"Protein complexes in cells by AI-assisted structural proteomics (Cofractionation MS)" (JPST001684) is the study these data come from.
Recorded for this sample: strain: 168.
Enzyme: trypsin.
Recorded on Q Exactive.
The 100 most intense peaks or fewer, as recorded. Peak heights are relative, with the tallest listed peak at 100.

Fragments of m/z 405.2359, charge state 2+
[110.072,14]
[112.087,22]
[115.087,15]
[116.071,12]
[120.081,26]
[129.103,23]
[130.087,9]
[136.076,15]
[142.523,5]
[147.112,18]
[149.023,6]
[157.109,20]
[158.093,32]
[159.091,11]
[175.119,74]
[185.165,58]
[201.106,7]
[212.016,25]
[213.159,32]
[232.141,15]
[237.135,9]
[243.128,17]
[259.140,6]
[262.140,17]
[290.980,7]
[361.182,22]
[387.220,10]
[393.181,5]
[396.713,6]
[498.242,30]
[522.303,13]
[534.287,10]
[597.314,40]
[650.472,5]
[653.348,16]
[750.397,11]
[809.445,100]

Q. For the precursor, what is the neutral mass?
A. Neutral mass: 808.457 Da; formula: (m/z − 1.00728) × 2.

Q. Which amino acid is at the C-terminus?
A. Arginine, R.

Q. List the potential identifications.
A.
1) IVVHEGR (99%)

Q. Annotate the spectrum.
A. y(1) at 175.119 | a(2) at 185.165 | y(5) at 597.314 | b(2) at 213.159 | y(1)-NH3 at 158.093 | y(4) at 498.242 | y(3) at 361.182 | immonium R-NH3 at 112.087 | y(1)-H2O at 157.109 | y(2) at 232.141 | immonium H at 110.072 | VH internal at 237.135